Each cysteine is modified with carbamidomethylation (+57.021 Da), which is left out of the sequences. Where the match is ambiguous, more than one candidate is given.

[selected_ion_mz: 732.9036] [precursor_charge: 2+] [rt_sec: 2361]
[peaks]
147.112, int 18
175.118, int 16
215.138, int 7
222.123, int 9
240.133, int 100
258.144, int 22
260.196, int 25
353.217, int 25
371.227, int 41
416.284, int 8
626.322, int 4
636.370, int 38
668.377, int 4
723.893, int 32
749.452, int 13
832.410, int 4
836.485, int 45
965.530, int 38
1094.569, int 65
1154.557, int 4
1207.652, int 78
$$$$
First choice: EKIEESLGYGVIK, probability 0.99
Modified residues: none
Calculated monoisotopic mass: 1463.7872 Da
Precursor error: +3.7 ppm
Matched intensity: 93%
Bonds covered: 10 of 12
Identified fragments:
m/z 147.112: y1
m/z 240.133: b2-18
m/z 258.144: b2
m/z 260.196: y2
m/z 353.217: b3-18
m/z 371.227: b3
m/z 416.284: y4
m/z 636.370: y6
m/z 668.377: y12^2
m/z 723.893: precursor-18^2
m/z 749.452: y7
m/z 836.485: y8
m/z 965.530: y9
m/z 1094.569: y10
m/z 1207.652: y11

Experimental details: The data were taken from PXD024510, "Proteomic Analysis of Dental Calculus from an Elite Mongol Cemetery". Conditions of this sample: organism: Homo sapiens; material: dental calculus (archaeological); extract: SP3 protein extraction, trypsin digest. The protease used was trypsin. Measured on Q Exactive.